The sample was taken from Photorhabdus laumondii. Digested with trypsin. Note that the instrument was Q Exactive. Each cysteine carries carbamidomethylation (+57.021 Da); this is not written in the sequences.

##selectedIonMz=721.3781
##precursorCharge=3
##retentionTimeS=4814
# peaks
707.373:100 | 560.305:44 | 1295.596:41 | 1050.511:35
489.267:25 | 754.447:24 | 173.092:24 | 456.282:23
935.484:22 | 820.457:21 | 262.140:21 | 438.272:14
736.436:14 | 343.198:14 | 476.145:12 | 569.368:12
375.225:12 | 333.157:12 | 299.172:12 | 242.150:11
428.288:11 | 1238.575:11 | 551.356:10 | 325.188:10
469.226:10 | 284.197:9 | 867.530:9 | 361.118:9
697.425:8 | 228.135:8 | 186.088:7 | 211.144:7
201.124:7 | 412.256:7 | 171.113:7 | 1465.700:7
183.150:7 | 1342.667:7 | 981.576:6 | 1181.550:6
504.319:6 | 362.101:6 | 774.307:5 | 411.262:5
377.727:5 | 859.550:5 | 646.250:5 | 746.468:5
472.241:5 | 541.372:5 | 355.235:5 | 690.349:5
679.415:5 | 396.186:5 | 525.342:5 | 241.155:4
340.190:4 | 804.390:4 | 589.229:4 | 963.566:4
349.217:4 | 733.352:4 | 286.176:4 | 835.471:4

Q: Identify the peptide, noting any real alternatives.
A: TALGLLQGIGGMDDIFANLDK
Posterior probability: 0.99

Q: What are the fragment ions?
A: 707.373 y6, 560.305 y5, 1295.596 y12, 1050.511 y9, 489.267 y4, 754.447 b8, 173.092 b2, 456.282 b5, 935.484 y8, 820.457 y7, 262.140 y2, 438.272 b5-H2O, 736.436 b8-H2O, 343.198 b4, 569.368 b6, 375.225 y3, 333.157 internal FAN, 299.172 internal LQG, 242.150 internal LQ, 428.288 a5, 1238.575 y11, 551.356 b6-H2O, 325.188 b4-H2O, 284.197 internal LGL, 867.530 b9, 361.118 internal GGMD, 697.425 b7, 228.135 internal NL, 186.088 internal QG, 412.256 internal GLLQ, 171.113 internal LG, 1465.700 y14, 1342.667 b14, 981.576 b11, 1181.550 y10, 362.101 internal MDD, 472.241 y4-NH3, 541.372 a6, 355.235 internal LLQ, 690.349 y6-NH3, 679.415 b7-H2O, 963.566 b11-H2O, 733.352 y14++, 286.176 b3

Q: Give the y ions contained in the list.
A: y2, y3, y4, y5, y6, y7, y8, y9, y10, y11, y12 and y14.

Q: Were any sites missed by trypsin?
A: None were missed.